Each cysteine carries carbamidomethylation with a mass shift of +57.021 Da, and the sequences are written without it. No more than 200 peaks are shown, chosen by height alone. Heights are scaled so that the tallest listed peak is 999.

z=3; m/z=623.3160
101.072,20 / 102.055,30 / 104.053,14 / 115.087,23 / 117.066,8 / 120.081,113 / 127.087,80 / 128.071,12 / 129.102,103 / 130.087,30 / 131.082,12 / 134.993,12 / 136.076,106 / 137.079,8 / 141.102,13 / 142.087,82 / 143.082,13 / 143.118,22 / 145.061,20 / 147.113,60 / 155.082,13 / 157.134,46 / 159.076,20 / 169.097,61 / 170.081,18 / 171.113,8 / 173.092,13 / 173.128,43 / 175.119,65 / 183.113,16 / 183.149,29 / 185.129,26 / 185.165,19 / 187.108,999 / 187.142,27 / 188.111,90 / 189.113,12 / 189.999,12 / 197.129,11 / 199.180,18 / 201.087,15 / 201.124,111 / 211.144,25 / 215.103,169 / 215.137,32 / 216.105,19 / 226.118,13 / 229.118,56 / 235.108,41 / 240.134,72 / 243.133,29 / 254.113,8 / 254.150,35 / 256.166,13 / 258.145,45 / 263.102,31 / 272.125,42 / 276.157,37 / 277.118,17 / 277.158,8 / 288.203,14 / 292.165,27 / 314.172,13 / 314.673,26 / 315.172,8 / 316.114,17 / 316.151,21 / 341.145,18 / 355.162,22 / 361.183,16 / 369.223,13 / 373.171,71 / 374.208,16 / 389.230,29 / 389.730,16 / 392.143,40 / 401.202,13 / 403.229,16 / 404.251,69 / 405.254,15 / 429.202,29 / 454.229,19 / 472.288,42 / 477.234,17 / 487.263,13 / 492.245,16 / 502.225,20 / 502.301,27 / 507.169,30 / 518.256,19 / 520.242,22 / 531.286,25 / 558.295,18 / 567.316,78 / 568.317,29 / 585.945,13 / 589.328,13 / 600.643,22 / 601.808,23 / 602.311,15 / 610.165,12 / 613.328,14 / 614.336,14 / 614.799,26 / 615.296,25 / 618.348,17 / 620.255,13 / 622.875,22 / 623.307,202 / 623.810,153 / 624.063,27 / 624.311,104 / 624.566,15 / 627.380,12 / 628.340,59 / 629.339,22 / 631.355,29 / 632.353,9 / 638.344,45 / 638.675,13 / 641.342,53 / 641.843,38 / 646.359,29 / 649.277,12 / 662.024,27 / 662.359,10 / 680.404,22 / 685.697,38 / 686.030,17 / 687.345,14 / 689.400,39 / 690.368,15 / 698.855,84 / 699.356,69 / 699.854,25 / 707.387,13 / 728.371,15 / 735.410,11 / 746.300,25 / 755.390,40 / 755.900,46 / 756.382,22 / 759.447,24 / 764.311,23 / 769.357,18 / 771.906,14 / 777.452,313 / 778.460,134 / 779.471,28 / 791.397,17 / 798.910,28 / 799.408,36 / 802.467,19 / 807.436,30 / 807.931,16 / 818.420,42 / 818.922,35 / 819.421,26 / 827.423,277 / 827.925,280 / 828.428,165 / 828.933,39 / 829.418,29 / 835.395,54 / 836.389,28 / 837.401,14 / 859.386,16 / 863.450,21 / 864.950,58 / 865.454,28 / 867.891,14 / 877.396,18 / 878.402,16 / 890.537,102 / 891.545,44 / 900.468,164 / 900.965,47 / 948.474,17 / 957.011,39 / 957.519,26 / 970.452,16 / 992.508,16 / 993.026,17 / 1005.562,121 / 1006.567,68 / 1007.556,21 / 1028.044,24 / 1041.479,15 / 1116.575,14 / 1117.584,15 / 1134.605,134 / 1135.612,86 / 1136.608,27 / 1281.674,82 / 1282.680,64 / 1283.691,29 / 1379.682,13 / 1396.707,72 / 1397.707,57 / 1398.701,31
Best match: DVGSLDFEDLPLYKEK 99%
Chemical formula: C85H130N18O29; Calculated mass: 1866.9251 Da; Precursor error: +0.6 ppm; From protein: Lysophospholipase D GDPD3 (GDPD3, Q7L5L3); Species: Homo sapiens
Matched peaks:
* 147.113 = y1
* 276.157 = y2
* 404.251 = y3
* 567.316 = y4
* 680.404 = y5
* 777.452 = y6
* 389.230 = y6 2+
* 890.537 = y7
* 1005.562 = y8
* 1134.605 = y9
* 1281.674 = y10
* 641.342 = y10 2+
* 1396.707 = y11
* 698.855 = y11 2+
* 755.390 = y12 2+
* 798.910 = y13 2+
* 827.423 = y14 2+
* 215.103 = b2
* 272.125 = b3
* 129.102 = y1-H2O
* 130.087 = y1-NH3
* 258.145 = y2-H2O
* 759.447 = y6-H2O
* 1117.584 = y9-NH3
* 1379.682 = y11-NH3
* 818.420 = y14-H2O 2+
* 254.113 = b3-H2O
* 341.145 = b4-H2O
* 454.229 = b5-H2O
* 187.108 = a2
* 117.066 = internal GS-CO
* 145.061 = internal GS
* 173.128 = internal SL-CO
* 183.113 = internal SL-H2O
* 183.149 = internal LP-CO
* 201.124 = internal SL
* 211.144 = internal LP
* 229.118 = internal LD
* 235.108 = internal DF-CO
* 263.102 = internal DF
* 277.118 = internal FE
* 277.158 = internal LY
* 292.165 = internal YK
* 316.151 = internal SLD
* 373.171 = internal GSLD
* 374.208 = internal PLY
* 392.143 = internal DFE
* 405.254 = internal LYK
* 502.301 = internal PLYK
* 102.055 = immonium E
* 120.081 = immonium F
* 136.076 = immonium Y
* 137.079 = immonium Y isotope
* 188.111 = a2 isotope
* 189.113 = a2 2nd isotope
* 216.105 = b2 isotope
* 389.730 = y6 2+ isotope
* 568.317 = y4 isotope
* 641.843 = y10 2+ isotope
* 699.356 = y11 2+ isotope
* 699.854 = y11 2+ 2nd isotope
* 778.460 = y6 isotope
* 799.408 = y13 2+ isotope
* 818.922 = y14-H2O 2+ isotope
* 819.421 = y14-H2O 2+ 2nd isotope
* 827.925 = y14 2+ isotope
* 828.428 = y14 2+ 2nd isotope
* 828.933 = y14 2+ 3rd isotope
* 891.545 = y7 isotope
* 1006.567 = y8 isotope
* 1135.612 = y9 isotope
* 1136.608 = y9 2nd isotope
* 1282.680 = y10 isotope
* 1283.691 = y10 2nd isotope
* 1397.707 = y11 isotope
* 1398.701 = y11 2nd isotope

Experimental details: The sample originates from Homo sapiens. Recorded for this sample: strain: HCC1937; material: cells; extract: HLA class I bound peptides (immunoprecipitation); method: Q Exactive. Precursors were fragmented using HCD.